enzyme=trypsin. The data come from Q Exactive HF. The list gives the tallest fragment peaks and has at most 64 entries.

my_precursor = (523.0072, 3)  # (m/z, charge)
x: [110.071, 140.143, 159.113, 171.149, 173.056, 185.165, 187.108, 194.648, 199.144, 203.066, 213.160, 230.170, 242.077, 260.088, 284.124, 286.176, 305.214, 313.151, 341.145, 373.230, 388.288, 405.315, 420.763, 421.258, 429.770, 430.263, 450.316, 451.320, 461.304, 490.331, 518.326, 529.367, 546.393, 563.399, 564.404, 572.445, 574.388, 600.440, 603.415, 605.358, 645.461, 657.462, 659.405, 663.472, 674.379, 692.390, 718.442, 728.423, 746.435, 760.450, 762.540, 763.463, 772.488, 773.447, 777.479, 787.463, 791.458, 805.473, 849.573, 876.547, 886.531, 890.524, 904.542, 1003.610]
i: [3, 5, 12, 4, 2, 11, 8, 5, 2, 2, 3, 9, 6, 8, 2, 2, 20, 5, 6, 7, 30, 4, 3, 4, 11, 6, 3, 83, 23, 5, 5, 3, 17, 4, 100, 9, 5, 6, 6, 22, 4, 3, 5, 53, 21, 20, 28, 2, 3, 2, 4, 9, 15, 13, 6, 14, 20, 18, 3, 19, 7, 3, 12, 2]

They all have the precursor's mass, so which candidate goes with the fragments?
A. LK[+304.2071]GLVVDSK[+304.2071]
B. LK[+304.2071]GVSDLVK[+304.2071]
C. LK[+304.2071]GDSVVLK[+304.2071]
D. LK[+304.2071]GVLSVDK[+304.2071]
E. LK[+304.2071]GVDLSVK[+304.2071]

(C)

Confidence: near certain
Annotated peaks: y1 = 451.320, y2 = 564.404, y3 = 663.472, y4 = 762.540, y5 = 849.573, b2 = 546.393, b3 = 603.415, b4 = 718.442, b5 = 805.473, b6 = 904.542, b7 = 1003.610, y3-18 = 645.461, b2-17 = 529.367, b5-18 = 787.463, b6-18 = 886.531, a5 = 777.479, a6 = 876.547, internal-SV-28 = 159.113, internal-VV-28 = 171.149, internal-GD = 173.056, internal-VL-28 = 185.165, internal-SV = 187.108, internal-VV = 199.144, internal-DS = 203.066, internal-VL = 213.160, internal-GDS-18 = 242.077, internal-GDS = 260.088, internal-SVV = 286.176, internal-K[+304.2071]G = 490.331, internal-K[+304.2071]GD = 605.358, internal-K[+304.2071]GDS = 692.390, cleaved tag = 305.214